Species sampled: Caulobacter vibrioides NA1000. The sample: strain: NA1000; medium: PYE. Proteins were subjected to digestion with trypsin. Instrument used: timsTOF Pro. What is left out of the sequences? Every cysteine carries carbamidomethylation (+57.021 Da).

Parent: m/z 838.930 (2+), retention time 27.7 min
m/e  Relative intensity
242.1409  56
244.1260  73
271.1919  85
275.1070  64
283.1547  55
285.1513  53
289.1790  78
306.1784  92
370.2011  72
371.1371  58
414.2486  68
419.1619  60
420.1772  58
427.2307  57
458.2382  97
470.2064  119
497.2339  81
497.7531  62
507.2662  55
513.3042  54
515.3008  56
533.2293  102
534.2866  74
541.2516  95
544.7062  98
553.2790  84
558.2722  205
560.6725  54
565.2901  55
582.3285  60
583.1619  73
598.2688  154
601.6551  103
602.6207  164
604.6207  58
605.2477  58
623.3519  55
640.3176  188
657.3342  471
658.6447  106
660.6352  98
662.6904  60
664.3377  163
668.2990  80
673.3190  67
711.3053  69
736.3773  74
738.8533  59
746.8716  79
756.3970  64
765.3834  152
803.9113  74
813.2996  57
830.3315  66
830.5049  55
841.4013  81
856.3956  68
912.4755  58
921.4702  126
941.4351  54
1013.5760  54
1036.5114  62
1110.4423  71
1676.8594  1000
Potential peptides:
* LAVGQTADGVTSYAAPR [90%]
Elemental formula: C72H117N21O25
Theoretical neutral mass: 1675.8529 Da
Backbone bonds with an ion: 6 of 16
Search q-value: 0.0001
Source protein: Iron-regulated outer membrane virulence protein (CCNA_01196, A0A0H3C8V7)
Measured neutral mass: 1675.845 Da
Order not shown by the fragments: L1-A2, V3-A7, G9-V10, S12-Y13, A14-R17
Explained peaks:
y4+ 414.2486
y6+ 664.3377
y7+ 765.3834
y9+ 921.4702
y10+ 1036.5114
y15++ 746.8716
b8+ 756.3970
b10+ 912.4755
b7-H2O+ 623.3519
prec+ 1676.8594